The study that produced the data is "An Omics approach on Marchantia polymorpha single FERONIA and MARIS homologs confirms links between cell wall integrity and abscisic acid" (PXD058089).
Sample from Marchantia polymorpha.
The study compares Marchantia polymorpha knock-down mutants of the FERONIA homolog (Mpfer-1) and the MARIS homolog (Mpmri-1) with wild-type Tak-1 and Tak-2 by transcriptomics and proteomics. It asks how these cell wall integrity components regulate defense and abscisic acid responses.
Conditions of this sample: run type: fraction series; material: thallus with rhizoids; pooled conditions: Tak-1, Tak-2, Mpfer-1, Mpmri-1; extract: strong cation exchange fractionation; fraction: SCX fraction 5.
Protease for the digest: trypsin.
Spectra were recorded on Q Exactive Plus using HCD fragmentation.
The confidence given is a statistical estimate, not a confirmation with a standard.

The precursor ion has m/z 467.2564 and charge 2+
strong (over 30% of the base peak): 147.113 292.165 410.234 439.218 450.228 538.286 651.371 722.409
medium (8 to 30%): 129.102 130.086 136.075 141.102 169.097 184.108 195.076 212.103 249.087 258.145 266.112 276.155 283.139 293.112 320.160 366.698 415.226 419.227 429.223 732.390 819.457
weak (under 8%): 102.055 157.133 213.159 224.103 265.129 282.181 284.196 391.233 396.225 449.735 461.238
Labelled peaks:
| m/z | ion |
|---|---|
| 102.055 | immonium E |
| 129.102 | y1-H2O |
| 130.086 | y1-NH3 |
| 136.075 | immonium Y |
| 141.102 | int PA-CO |
| 147.113 | y1 |
| 169.097 | int PA |
| 184.108 | a2 |
| 195.076 | b2-NH3 |
| 212.103 | b2 |
| 213.159 | int LV |
| 258.145 | y2-H2O |
| 265.129 | b3-H2O |
| 266.112 | b3-NH3 |
| 276.155 | y2 |
| 282.181 | int PAL |
| 283.139 | b3 |
| 284.196 | int ALV |
| 293.112 | int YE |
| 396.225 | b4 |
| 410.234 | y7++ |
| 439.218 | y3 |
| 538.286 | y4 |
| 651.371 | y5 |
| 722.409 | y6 |
| 819.457 | y7 |
ID: NPALVYEK, 99%
Chemical formula: C43H68N10O13
Precursor mass error: +1.6 ppm
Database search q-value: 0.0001
Precursor neutral mass: 932.498 Da
Stretches of unproven order: none